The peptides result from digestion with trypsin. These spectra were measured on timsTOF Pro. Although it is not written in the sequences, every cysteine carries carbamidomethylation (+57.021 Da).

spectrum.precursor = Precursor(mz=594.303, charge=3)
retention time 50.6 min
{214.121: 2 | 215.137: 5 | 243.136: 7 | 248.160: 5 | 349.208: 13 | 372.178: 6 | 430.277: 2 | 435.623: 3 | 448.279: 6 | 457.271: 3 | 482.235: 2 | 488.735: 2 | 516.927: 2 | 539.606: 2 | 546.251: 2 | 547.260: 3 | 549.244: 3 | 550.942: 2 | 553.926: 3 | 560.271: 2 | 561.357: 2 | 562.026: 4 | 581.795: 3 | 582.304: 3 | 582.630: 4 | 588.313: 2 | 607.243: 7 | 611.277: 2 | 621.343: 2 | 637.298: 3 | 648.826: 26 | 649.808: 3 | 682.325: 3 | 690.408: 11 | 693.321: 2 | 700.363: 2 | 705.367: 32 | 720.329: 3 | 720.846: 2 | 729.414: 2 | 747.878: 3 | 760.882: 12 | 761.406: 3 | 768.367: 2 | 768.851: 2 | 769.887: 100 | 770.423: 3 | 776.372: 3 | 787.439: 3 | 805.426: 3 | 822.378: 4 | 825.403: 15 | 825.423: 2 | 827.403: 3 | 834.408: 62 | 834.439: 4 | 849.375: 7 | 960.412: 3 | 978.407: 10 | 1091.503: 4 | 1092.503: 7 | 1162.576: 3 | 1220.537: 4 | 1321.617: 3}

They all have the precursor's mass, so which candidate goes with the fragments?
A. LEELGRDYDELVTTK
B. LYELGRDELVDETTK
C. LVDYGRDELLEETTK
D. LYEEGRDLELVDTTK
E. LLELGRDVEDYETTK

Option A.

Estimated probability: 99%
What each peak is:
* 215.137 = a2
* 243.136 = b2
* 248.160 = y2
* 349.208 = y3
* 372.178 = b3
* 448.279 = y4
* 488.735 = b8++
* 546.251 = b9++
* 561.357 = y5
* 648.826 = y11++
* 690.408 = y6
* 705.367 = y12++
* 760.882 = y13-H2O++
* 769.887 = y13++
* 805.426 = y7
* 825.403 = y14-H2O++
* 834.408 = y14++
* 1091.503 = b9
* 1220.537 = b10